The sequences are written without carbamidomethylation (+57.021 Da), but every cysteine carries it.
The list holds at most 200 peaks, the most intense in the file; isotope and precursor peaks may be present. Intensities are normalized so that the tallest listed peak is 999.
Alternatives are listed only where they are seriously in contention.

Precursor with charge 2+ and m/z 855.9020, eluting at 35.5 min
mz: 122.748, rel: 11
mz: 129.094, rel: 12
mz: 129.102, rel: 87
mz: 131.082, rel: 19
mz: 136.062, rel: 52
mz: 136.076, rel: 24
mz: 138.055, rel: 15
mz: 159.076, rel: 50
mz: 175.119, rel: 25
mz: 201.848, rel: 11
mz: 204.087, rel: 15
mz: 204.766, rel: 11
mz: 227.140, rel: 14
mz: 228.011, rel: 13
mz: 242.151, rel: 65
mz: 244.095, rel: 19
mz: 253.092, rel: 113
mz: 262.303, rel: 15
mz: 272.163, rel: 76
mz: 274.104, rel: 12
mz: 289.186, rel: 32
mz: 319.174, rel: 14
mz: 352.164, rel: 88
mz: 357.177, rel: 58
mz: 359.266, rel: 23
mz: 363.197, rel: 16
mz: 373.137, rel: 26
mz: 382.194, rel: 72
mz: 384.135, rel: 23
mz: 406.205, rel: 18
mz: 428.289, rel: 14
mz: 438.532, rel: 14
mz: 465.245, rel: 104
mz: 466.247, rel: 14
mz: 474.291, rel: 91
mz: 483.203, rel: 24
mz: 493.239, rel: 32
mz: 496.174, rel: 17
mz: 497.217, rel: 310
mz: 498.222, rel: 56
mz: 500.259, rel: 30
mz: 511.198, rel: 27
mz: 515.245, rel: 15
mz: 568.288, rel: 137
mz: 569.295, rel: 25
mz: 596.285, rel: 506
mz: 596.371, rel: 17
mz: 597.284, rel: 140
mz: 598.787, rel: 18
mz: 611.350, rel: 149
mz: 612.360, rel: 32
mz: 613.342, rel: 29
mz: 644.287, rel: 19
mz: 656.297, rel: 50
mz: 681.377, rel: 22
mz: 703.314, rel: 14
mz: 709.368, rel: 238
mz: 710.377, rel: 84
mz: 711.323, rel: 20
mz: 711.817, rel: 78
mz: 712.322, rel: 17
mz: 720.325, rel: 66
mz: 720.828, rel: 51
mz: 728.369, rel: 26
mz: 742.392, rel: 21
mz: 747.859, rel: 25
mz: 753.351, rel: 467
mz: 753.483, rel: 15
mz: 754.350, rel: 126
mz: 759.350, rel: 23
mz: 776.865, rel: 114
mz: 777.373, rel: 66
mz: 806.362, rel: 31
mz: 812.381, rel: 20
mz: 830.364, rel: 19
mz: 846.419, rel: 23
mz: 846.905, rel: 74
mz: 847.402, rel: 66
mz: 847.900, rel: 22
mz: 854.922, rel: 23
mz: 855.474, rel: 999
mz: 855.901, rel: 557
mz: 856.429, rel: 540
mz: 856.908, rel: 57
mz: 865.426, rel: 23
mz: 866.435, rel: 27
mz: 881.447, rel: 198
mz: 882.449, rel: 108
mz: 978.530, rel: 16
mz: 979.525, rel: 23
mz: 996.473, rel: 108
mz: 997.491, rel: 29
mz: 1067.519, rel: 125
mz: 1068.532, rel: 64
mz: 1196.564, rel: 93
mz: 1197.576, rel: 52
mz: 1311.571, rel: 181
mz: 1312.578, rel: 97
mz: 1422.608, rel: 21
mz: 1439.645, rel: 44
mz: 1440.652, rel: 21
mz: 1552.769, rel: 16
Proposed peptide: SALQDEADKPYSSGSR
Probability correct: 99%
Modifications: none | Formula: C70H111N21O29 | Monoisotopic mass: 1709.7857 Da | Precursor mass error: +2.2 ppm | Bonds covered: 14 of 15 | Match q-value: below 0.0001 | Taxon: Mus musculus | Stretches of unproven order: G14-S15
Matched peaks: a2 at 131.082, imm Y at 136.076, b2 at 159.076, y1 at 175.119, internal-LQ at 242.151, internal-QD at 244.095, b3 at 272.163, y3 at 319.174, internal-LQD at 357.177, internal-QDE at 373.137, y4 at 406.205, y5 at 493.239, b5 at 515.245, y11++ at 598.787, b6 at 644.287, y6 at 656.297, y13-H2O++ at 711.323, y13-NH3++ at 711.817, y13-NH3++ 13C at 712.322, y13++ at 720.325, y13++ 13C at 720.828, y7 at 753.351, y7 13C at 754.350, y14++ at 776.865, y14++ 13C at 777.373, y15++ at 812.381, b8 at 830.364, parent-H2O++ at 846.905, parent-H2O++ 13C at 847.402, parent-H2O++ 13C2 at 847.900, parent++ at 855.901, y8 at 881.447, y8 13C at 882.449, y9 at 996.473, y10 at 1067.519, y11 at 1196.564, y11 13C at 1197.576, y12 at 1311.571, y12 13C at 1312.578, y13-NH3 at 1422.608, y13 at 1439.645, y13 13C at 1440.652

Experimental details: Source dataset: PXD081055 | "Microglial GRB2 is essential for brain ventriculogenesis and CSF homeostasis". The sample comes from Mus musculus. Sample conditions: material: whole brain; genotype: wild type (Grb2 fl/fl control). Digestion of the proteins employed trypsin. Instrument used: Q Exactive Plus. Fragmentation used: HCD.